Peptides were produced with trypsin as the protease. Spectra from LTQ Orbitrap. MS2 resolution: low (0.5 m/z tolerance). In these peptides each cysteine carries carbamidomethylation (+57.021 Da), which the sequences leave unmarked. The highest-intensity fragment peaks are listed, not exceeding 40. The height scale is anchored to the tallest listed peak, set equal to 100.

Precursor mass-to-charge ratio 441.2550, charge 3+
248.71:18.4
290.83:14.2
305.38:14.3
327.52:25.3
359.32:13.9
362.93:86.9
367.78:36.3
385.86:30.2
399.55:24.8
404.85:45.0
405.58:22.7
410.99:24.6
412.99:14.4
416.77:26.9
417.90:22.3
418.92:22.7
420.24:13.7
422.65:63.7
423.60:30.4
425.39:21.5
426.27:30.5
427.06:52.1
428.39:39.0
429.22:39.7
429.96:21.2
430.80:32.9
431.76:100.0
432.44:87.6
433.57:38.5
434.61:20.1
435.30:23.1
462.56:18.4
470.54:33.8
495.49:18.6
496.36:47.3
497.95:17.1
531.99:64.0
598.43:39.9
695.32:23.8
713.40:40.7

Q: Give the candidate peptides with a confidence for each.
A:
1) R(+6.02)PVHLDQAAFR(+6.02) (0.99)

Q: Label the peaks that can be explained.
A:
- b4(2+), 248.71
- b5(2+), 305.38
- b3, 359.32
- b6(2+), 362.93
- b7(2+), 427.06
- precursor-H2O(3+), 435.30
- b8(2+), 462.56
- b4, 496.36
- b9(2+), 497.95
- y9(2+), 531.99
- y5, 598.43
- y6, 713.40

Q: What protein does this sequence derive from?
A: 5'-3' exoribonuclease 2 (Xrn2, Q9DBR1), residues 806 to 816.

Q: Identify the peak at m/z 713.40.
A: That peak, m/z 713.40, is y6: the last 6 residues (DQAAFR), charge 1+.

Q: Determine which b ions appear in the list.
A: b3, b4, b5, b6, b7, b8 and b9.